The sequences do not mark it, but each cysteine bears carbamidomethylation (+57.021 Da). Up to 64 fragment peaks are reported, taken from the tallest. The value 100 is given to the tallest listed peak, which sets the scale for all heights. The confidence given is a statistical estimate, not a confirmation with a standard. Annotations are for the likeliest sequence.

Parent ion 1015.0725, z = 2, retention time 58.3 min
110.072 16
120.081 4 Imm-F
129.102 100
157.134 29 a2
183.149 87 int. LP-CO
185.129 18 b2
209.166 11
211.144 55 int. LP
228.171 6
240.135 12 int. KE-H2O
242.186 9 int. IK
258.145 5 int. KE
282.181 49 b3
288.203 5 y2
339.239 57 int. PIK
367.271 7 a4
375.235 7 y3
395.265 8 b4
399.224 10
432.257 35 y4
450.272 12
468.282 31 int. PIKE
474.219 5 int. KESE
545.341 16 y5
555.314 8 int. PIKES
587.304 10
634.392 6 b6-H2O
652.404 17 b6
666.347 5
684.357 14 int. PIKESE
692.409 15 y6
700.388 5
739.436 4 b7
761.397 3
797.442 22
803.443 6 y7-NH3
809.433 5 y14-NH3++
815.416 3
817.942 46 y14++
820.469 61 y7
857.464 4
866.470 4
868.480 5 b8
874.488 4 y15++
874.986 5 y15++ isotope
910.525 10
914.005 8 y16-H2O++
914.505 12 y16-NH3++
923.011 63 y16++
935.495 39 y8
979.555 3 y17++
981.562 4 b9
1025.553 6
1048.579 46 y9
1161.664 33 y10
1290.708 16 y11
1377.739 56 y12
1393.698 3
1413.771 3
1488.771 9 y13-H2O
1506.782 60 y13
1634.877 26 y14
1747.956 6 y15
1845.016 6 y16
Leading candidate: ALPIKESEIIDQFLGSRL
P(correct): 99%
Chemical formula: C92H153N23O28
Calculated monoisotopic mass: 2028.1255 Da
Share of listed intensity explained: 81%
Bond coverage: 16 of 17
Measured neutral mass: 2028.130 Da
Termini: one end was not made by the enzyme

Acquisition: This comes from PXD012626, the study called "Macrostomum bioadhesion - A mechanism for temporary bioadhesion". Material from Macrostomum lignano was analysed. The sample: strain: DV1; material: tail tissue; extract: deglycosylated. The digest was prepared with Lys-N. Recorded with HCD fragmentation (instrument: Q Exactive).